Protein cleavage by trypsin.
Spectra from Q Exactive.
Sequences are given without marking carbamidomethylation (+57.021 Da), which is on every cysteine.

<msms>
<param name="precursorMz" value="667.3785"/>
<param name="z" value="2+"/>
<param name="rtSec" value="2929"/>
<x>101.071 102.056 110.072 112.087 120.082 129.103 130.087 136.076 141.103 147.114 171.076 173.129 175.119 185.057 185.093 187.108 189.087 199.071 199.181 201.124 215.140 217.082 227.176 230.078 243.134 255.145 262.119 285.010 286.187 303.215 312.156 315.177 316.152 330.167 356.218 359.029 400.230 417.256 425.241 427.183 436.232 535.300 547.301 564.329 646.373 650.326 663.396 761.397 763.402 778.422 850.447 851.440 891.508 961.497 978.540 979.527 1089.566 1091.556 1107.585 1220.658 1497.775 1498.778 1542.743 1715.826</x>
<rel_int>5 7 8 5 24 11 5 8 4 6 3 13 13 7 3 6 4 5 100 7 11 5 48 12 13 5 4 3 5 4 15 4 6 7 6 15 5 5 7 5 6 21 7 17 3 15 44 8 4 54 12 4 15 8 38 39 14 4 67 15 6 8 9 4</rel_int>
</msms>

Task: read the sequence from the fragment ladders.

The precursor has m/z 667.3785 and charge 2+, which gives a neutral mass of 1332.742 Da.

The y series goes from the C-terminus, and its starting value is water plus a proton (19.018):
y1 147.114: +128.096 = K
y2 303.215: +156.101 = R
y3 417.256: +114.041 = N
y4 564.329: +147.073 = F
y5 663.396: +99.067 = V
y6 778.422: +115.026 = D
y7 891.508: +113.086 = L/I
y8 978.540: +87.032 = S
y9 1107.585: +129.045 = E
y10 1220.658: +113.073 = L/I
Remaining mass between the last y ion and MH+: 113.09 = L/I

b ions, from the N-terminus, starting at a proton (1.007):
b2 227.176: +226.169 = a mass that would fit L/I + L/I
b3 356.218: +129.042 = E

The sequence assigned to this spectrum is ILESIDVFNRK, and its computed mass is 1332.740 Da. The mass differences alone cannot distinguish L from I.

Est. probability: 0.99
Peak identities: y1 +K = 147.114, y2 +R = 303.215, y3 +N = 417.256, y4 +F = 564.329, y5 +V = 663.396, y6 +D = 778.422, y7 +I = 891.508, y8 +S = 978.540, y9 +E = 1107.585, y10 +L = 1220.658, b2 +IL = 227.176, b3 +E = 356.218, y1-H2O = 129.103, y1-NH3 = 130.087, y2-NH3 = 286.187, y3-NH3 = 400.230, y4-NH3 = 547.301, y5-NH3 = 646.373, y6-NH3 = 761.397, y9-H2O = 1089.566, b4-H2O = 425.241, a2 = 199.181, internal-SI-CO = 173.129, internal-ES-CO = 189.087, internal-ES-H2O = 199.071, internal-SI = 201.124, internal-LE-CO = 215.140, internal-ES = 217.082, internal-LE = 243.134, internal-FN = 262.119, internal-LES-H2O = 312.156, internal-SID = 316.152, internal-LES = 330.167, Imm-E = 102.056, Imm-R-NH3 = 112.087, Imm-F = 120.082